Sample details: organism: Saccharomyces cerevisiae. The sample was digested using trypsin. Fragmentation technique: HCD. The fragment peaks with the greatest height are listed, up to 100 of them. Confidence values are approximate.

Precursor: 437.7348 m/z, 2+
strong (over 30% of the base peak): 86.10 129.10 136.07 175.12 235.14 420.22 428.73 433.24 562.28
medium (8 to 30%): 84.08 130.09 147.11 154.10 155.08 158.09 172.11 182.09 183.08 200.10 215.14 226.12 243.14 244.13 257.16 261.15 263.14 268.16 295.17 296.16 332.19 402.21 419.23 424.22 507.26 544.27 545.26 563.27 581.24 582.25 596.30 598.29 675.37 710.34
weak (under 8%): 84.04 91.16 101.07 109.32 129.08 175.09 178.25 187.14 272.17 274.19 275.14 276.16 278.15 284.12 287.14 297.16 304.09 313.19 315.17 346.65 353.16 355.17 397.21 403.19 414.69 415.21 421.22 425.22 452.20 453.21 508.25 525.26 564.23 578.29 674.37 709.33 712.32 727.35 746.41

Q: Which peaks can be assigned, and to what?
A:
- 84.04: immonium E-18
- 84.08: immonium K-17
- 86.10: immonium L/I
- 101.07: a1
- 129.10: y1-18
- 130.09: y1-17
- 147.11: y1
- 172.11: a2
- 182.09: b2-18
- 183.08: b2-17
- 200.10: b2
- 244.13: y2-17
- 261.15: y2
- 295.17: b3-18
- 296.16: b3-17
- 313.19: b3
- 332.19: y3
- 424.22: b4-18
- 428.73: parent-18^2
- 433.24: y4
- 525.26: b5-18
- 544.27: y5-18
- 545.26: y5-17
- 562.28: y5
- 596.30: b6-18
- 675.37: y6
- 710.34: b7-18
- 746.41: y7

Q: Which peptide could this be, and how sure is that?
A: QAIETANK (high, 99%)